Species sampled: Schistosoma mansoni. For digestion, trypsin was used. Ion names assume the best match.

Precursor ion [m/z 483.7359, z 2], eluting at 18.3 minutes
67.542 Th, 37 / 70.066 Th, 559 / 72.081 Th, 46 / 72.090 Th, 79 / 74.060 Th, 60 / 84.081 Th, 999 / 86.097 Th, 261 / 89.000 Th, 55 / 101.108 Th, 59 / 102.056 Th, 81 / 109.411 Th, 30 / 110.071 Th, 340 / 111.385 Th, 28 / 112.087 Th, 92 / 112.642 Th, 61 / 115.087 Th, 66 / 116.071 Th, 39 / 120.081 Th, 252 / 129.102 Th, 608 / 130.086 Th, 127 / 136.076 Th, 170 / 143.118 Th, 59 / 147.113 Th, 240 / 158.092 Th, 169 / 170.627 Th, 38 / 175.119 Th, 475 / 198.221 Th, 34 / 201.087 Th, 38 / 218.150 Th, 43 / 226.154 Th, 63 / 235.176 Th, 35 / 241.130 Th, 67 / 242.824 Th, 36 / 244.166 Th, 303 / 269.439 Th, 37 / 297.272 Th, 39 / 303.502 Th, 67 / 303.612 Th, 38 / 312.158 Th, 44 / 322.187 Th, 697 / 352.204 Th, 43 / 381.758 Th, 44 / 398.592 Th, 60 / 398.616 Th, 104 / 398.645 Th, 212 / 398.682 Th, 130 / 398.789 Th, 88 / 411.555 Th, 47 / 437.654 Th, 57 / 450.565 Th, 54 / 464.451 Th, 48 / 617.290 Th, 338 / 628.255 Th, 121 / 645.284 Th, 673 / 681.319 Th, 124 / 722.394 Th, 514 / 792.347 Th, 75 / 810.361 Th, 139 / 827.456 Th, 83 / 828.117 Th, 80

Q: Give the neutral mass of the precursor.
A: Applying (m/z − 1.00728) × 2 yields 965.457 Da.

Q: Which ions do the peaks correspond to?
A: y1 +R at 175.12; y2 +F at 322.19; y5 +ETE at 681.32; y6 +E at 810.36; b5 at 645.28; b6 +F at 792.35; y1-NH3 at 158.09; b5-NH3 at 628.26; a5 at 617.29; imm T at 74.06; imm E at 102.06; imm R-NH3 at 112.09; imm F at 120.08

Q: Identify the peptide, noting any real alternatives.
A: REETEFR (85%)

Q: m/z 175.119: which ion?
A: It is y1 at m/z 175.119: the last residue (R), charge 1+.